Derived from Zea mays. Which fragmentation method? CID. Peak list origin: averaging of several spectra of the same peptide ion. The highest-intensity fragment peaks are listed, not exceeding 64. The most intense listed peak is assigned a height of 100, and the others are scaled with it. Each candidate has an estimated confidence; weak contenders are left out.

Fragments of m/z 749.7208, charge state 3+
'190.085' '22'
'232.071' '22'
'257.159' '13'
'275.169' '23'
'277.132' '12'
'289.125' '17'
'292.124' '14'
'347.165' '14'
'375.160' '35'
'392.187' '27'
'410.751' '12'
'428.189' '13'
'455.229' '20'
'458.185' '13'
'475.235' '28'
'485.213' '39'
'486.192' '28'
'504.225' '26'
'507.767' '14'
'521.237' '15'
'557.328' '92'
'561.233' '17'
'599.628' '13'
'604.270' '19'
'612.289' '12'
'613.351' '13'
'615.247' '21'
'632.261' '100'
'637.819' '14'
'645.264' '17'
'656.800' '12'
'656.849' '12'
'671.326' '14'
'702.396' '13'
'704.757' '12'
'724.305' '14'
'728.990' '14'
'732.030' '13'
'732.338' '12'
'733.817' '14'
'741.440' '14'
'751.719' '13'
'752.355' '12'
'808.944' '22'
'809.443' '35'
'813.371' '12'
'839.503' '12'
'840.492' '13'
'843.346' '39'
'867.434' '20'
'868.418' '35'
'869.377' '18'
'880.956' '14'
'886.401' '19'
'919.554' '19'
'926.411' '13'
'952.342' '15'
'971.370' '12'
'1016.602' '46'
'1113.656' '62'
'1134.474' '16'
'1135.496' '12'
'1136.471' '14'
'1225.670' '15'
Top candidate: AC[Carbamidomethyl]ASLEPNYQPPVTFVVVQK
Assignment confidence: strong
Mods: carbamidomethylation on C2 | Calculated mass: 2246.1405 Da | Backbone bonds with an ion: 8 of 19
Fragment matches: 232.071 is b2 | 257.159 is y2-H2O | 275.169 is y2 | 375.160 is internal PNY | 410.751 is y7++ | 485.213 is b5-H2O | 557.328 is y10++ | 604.270 is a6 | 632.261 is b6 | 702.396 is y6-NH3 | 843.346 is b8 | 919.554 is y8 | 1016.602 is y9 | 1113.656 is y10 | 1134.474 is b10 | 1135.496 is b10 M+1